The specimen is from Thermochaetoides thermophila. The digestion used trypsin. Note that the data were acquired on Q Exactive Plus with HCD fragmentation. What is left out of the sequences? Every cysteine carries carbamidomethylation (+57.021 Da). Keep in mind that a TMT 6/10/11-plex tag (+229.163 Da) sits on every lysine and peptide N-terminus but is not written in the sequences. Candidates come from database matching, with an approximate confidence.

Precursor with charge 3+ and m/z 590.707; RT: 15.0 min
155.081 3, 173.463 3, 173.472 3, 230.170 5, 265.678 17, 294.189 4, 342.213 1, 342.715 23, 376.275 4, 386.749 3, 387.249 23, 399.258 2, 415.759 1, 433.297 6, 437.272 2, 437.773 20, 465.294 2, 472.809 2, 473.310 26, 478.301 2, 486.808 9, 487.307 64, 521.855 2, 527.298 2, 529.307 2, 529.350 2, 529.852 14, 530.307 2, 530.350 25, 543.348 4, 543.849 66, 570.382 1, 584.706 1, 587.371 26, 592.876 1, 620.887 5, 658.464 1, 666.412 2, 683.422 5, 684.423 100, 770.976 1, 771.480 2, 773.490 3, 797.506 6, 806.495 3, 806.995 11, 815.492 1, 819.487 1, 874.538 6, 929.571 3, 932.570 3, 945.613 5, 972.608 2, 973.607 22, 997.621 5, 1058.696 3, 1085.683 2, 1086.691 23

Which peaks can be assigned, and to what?
376.275 is y1 +K; 433.297 is y2 +G; 530.350 is y3 +P; 265.678 is y3^2+; 587.371 is y4 +G; 294.189 is y4^2+; 684.423 is y5 +P; 342.715 is y5^2+; 797.506 is y6 +I; 399.258 is y6^2+; 997.621 is y8 +TV; 658.464 is b2 +AK; 773.490 is b3 +D; 387.249 is b3^2+; 874.538 is b4 +T; 437.773 is b4^2+; 973.607 is b5 +V; 487.307 is b5^2+; 1086.691 is b6 +I; 543.849 is b6^2+; 620.887 is b8^2+ +PG; 478.301 is b5-18^2+; 945.613 is a5; 1058.696 is a6; 584.706 is prec-18^3+; 155.081 is PG internal; 230.170 is whole tag

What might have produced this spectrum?
AKDTVIPGPGK (very high, 99%)